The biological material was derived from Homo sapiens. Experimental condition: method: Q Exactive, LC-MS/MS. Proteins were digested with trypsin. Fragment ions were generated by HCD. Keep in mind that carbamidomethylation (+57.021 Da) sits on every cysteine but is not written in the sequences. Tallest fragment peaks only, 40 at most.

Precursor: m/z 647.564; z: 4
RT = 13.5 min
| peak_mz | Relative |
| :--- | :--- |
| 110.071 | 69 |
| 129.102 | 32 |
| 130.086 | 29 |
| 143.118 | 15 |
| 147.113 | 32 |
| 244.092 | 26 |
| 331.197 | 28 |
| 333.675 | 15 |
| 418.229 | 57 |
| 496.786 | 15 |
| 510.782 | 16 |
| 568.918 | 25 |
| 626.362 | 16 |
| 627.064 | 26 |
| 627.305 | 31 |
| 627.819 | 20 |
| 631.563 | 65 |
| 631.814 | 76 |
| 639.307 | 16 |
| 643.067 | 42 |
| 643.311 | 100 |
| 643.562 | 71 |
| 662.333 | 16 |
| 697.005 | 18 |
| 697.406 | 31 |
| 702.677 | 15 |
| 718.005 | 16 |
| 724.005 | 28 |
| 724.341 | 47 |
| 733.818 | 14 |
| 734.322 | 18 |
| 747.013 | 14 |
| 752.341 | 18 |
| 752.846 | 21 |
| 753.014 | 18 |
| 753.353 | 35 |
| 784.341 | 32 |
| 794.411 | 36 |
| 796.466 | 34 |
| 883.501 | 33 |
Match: AVGRLEAVSHTSDM[+15.9949]HRGYADSPSK
Match confidence: fairly confident
Alternative assignments: nothing close
PTMs: oxidation on M14
Matched intensity: 80%
From protein: Adenylyl cyclase-associated protein 1 (CAP1, Q01518)
Residues: 14-37
Organism: Homo sapiens
Assigned peaks: imm. H 110.071 | y1-H2O 129.102 | y1-NH3 130.086 | a2 143.118 | y1 147.113 | y3 331.197 | y4 418.229 | b10 2+ 510.782 | y15 3+ 568.918 | b6 626.362 | prec-CH4SO 4+ 631.563 | prec-CH4SO 4+ isotope 631.814 | prec-H2O 4+ 643.067 | prec-NH3 4+ 643.311 | prec-NH3 4+ isotope 643.562 | b13 2+ 662.333 | b7 697.406 | b20 3+ 724.005 | b20 3+ isotope 724.341 | y13 2+ 733.818 | y13 2+ isotope 734.322 | y14-CH4SO 2+ 752.341 | y14-CH4SO 2+ isotope 752.846 | b21 3+ 753.014 | b21 3+ isotope 753.353 | y14 2+ 784.341 | b8 796.466 | b9 883.501